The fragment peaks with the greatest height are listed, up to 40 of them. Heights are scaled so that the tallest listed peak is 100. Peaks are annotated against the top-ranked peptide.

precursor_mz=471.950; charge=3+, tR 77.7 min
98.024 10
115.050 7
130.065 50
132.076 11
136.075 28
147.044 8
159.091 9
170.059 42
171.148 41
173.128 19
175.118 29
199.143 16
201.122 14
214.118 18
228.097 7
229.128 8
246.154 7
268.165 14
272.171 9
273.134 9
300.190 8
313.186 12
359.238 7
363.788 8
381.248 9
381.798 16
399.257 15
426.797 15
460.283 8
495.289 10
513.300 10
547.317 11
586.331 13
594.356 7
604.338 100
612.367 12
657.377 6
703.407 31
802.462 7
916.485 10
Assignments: 175.118 (y1 +R); 246.154 (y2 +A); 359.238 (y3 +L); 460.283 (y4 +T); 547.317 (y5 +S); 604.338 (y6 +G); 703.407 (y7 +V); 199.143 (b2 +VV); 399.257 (b4 +SI); 612.367 (b6 +VN); 229.128 (y2-NH3); 586.331 (y6-H2O); 268.165 (b3-H2O); 381.248 (b4-H2O); 594.356 (b6-H2O); 171.148 (a2); 173.128 (int. SI-CO); 201.122 (int. SI); 214.118 (int. VN); 300.190 (int. VSI); 313.186 (int. VNV)
Possible identities:
1. VVSIVNVVGSTLAR (prob. 0.99)
Elemental formula: C62H112N18O19
Monoisotopic mass: 1412.8351 Da
Share of listed intensity explained: 59%
Cleavages seen: 10 of 13
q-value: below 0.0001
Neutral mass: 1412.828 Da

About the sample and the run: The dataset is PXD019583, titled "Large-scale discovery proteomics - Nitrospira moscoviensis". In terms of species, the sample is from Nitrospira moscoviensis. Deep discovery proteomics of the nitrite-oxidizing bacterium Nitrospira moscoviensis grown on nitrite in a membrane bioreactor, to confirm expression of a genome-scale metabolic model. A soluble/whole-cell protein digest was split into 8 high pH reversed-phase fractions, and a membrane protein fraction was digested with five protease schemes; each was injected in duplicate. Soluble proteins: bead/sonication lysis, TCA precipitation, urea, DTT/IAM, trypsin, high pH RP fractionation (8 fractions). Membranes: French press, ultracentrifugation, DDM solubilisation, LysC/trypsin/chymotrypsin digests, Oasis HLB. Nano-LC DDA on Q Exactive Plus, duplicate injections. Sample conditions: run type: fraction series; strain: M-1; genome: NZ_CP011801.1; material: cells; medium: NOB mineral salts medium with nitrite; setting: membrane bioreactor, steady state; extract: soluble protein fraction, high pH reversed-phase fractionated; fraction: high pH fraction 8. The peptides result from digestion with trypsin.